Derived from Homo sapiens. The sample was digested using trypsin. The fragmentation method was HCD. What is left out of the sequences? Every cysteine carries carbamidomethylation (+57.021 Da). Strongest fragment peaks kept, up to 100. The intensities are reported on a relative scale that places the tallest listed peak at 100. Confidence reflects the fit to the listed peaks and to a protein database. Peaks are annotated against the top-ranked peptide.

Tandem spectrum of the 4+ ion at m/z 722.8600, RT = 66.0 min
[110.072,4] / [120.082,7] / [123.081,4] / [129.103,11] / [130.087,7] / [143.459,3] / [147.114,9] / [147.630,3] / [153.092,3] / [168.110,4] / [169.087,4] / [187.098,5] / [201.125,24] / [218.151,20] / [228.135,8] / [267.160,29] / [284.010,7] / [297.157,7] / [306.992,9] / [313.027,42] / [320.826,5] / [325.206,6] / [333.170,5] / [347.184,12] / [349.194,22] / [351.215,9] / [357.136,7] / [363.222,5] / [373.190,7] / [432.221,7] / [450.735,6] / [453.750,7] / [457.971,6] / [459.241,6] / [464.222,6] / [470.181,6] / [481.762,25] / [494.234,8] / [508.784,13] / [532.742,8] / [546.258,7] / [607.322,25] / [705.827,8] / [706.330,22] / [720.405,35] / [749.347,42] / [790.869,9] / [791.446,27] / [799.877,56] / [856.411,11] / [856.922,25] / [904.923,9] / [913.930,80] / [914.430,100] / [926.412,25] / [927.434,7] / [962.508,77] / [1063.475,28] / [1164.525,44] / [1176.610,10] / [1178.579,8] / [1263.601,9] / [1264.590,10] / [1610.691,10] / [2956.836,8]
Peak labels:
| m/z | ion |
|---|---|
| 147.114 | y1 |
| 218.151 | y2 |
| 349.194 | y3 |
| 464.222 | y4 |
| 926.412 | y7 |
| 1063.475 | y8 |
| 1164.525 | y9 |
| 1263.601 | y10 |
| 705.827 | y11++ |
| 749.347 | y12++ |
| 799.877 | y13++ |
| 856.411 | y14++ |
| 913.930 | y15++ |
| 228.135 | b2 |
| 494.234 | b4 |
| 607.322 | b5 |
| 720.405 | b6 |
| 791.446 | b7 |
| 962.508 | b9 |
| 481.762 | b9++ |
| 1176.610 | b11 |
| 914.430 | b24+++ |
| 129.103 | y1-H2O |
| 130.087 | y1-NH3 |
| 201.125 | y2-NH3 |
| 790.869 | y13-H2O++ |
| 904.923 | y15-H2O++ |
| 110.072 | immonium H |
| 120.082 | immonium F |
| 706.330 | y11++ isotope |
Peptide matches:
  VQEHLLANGVDLTSFVTHFEWDMAK via the M+1 peak - 90%
Chemical formula: C131H195N33O39S; Bond coverage: 19 of 24; Source protein: V-type proton ATPase subunit C 2 (ATP6V1C2, Q8NEY4); Position in protein: 86-110; Taxon: Homo sapiens; Measured neutral mass: 2887.411 Da (M+1 peak); Stretches of unproven order: V1-Q2, E3-H4, N8-G9, F19-W21